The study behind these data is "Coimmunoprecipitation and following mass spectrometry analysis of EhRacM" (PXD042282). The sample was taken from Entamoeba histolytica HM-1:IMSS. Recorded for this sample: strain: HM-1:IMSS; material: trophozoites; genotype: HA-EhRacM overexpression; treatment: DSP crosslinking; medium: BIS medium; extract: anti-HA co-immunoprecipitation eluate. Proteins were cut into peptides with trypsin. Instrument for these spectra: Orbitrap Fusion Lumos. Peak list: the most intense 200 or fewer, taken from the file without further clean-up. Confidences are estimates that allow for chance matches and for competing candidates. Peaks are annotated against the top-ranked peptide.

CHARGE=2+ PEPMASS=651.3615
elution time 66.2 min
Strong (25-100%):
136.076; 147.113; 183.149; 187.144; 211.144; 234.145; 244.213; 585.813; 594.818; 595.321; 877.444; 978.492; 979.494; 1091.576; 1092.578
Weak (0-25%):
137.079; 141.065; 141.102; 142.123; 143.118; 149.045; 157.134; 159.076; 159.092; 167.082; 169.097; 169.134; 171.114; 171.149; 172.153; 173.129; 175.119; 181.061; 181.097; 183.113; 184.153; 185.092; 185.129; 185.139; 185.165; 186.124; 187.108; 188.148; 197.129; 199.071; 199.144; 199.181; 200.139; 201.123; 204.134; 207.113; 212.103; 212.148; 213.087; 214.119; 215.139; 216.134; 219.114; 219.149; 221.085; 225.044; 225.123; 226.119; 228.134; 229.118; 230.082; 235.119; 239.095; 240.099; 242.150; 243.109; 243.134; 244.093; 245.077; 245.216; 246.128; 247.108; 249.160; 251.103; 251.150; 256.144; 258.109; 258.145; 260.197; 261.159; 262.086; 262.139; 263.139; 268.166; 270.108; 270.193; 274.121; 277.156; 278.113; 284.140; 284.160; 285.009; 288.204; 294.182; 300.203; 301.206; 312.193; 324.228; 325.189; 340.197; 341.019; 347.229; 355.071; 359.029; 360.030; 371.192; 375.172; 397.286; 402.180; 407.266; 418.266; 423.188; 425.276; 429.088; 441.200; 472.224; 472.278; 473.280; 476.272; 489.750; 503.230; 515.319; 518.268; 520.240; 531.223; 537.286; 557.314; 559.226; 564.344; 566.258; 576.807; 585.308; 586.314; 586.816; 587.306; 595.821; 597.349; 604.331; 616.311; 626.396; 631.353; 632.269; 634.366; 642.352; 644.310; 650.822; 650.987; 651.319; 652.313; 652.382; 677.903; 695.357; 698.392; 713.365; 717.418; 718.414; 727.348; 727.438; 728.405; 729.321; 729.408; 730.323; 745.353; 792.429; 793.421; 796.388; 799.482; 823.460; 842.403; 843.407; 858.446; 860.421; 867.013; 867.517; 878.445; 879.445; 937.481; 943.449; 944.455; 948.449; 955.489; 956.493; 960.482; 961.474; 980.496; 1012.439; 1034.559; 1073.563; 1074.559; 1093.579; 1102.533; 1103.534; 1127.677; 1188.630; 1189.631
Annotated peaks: {"147.11": "y1", "234.15": "y2", "347.23": "y3", "476.27": "y4", "604.33": "y5", "717.42": "y6", "877.44": "y7", "978.49": "y8", "489.75": "y8++", "1091.58": "y9", "1188.63": "y10", "594.82": "y10++", "211.14": "b2", "324.23": "b3", "425.28": "b4", "585.31": "b5", "698.39": "b6", "955.49": "b8", "216.13": "y2-H2O", "587.31": "y5-NH3", "860.42": "y7-NH3", "960.48": "y8-H2O", "1073.56": "y9-H2O", "537.29": "y9-H2O++", "585.81": "y10-H2O++", "407.27": "b4-H2O", "937.48": "b8-H2O", "183.15": "a2", "557.31": "a5", "642.35": "prec-H2O++", "173.13": "int LS-CO", "183.11": "int LS-H2O", "187.14": "int LT-CO", "197.13": "int LT-H2O", "201.12": "int LS", "215.14": "int LT", "225.12": "int EL-H2O", "240.10": "int QE-H2O", "242.15": "int LQ", "243.13": "int EL", "246.13": "int C(+57.02)L-CO", "258.11": "int QE", "262.09": "int TC(+57.02)", "274.12": "int C(+57.02)L", "294.18": "int PLT-H2O", "312.19": "int PLT", "371.19": "int LQE", "375.17": "int LTC(+57.02)", "402.18": "int C(+57.02)LQ", "472.22": "int PLTC(+57.02)", "503.23": "int TC(+57.02)LQ", "531.22": "int C(+57.02)LQE", "713.37": "int PLTC(+57.02)LQ", "184.15": "a2 isotope", "188.15": "int LT-CO isotope", "212.15": "b2 isotope", "586.31": "y10-H2O++ isotope", "586.82": "y10-H2O++ 2nd isotope", "595.32": "y10++ isotope", "595.82": "y10++ 2nd isotope", "878.45": "y7 isotope", "879.45": "y7 2nd isotope", "956.49": "b8 isotope", "979.49": "y8 isotope", "980.50": "y8 2nd isotope", "1074.56": "y9-H2O isotope", "1092.58": "y9 isotope", "1093.58": "y9 2nd isotope", "1189.63": "y10 isotope"}
Best candidate: LPLTC(+57.02)LQELSK
Confidence in the match: 99%
Formula: C57H100N14O18S | Precursor mass error: +1.8 ppm | Matched intensity: 59%